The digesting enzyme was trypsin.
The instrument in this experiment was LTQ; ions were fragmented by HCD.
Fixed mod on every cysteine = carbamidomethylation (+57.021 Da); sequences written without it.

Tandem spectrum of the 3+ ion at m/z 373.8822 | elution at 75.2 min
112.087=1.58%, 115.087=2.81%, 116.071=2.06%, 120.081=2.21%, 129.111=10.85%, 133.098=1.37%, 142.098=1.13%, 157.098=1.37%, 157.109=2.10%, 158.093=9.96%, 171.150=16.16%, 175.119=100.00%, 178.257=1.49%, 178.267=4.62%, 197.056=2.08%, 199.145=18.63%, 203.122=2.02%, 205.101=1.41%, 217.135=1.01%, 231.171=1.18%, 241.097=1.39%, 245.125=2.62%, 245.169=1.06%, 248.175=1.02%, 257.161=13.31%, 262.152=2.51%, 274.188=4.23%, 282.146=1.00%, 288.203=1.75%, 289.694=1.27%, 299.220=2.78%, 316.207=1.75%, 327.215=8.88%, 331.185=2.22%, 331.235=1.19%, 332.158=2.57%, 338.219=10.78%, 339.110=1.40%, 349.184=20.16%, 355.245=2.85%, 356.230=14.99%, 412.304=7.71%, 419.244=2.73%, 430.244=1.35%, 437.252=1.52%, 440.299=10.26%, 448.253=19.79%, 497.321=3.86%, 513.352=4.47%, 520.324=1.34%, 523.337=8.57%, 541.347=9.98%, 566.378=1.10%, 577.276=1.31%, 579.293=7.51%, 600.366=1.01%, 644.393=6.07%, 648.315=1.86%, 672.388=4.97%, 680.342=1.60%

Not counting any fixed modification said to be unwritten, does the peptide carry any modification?
None to report.

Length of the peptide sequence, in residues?
A total of 10 residues.

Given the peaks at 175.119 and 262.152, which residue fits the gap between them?
Observed 87.033, residue mass 87.032, matched to serine (S).

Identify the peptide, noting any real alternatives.
RGLLTMVSSR
Match confidence: secure, 99%
Not ruled out: none

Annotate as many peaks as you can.
112.087: immonium R-NH3
157.109: y1-H2O
158.093: y1-NH3
175.119: y1
245.125: y2-NH3
262.152: y2
299.220: a3
327.215: b3
332.158: y3-NH3
349.184: y3
412.304: a4
430.244: y4-H2O
440.299: b4
448.253: y4
513.352: a5
523.337: b5-H2O
541.347: b5
579.293: y5
644.393: a6
672.388: b6
680.342: y6